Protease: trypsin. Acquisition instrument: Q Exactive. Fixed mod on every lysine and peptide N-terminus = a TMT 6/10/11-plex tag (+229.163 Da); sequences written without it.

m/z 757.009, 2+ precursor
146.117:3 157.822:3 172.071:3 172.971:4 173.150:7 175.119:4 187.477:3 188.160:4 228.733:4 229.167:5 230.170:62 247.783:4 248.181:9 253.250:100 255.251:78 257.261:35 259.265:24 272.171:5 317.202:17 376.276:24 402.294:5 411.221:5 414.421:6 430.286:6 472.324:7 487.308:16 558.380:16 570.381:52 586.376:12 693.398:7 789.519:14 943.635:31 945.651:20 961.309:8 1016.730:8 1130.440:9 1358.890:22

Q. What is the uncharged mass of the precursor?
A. The neutral mass is 1512.003 Da, from (m/z − 1.00728) × 2.

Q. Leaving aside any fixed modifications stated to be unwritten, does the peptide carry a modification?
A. Nope.

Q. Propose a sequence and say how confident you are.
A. SIGVKPPK
Confidence in the match: 98%

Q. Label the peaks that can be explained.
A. {"230.170": "cleaved tag", "317.202": "b_1", "376.276": "y_1", "402.294": "a_2", "430.286": "b_2", "472.324": "b_5++", "487.308": "b_3", "558.380": "a_4", "570.381": "y_3", "586.376": "b_4", "943.635": "b_5"}

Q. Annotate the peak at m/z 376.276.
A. Peak m/z 376.276 -> y_1: the last residue (K), charge 1+.

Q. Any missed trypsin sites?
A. No site was missed.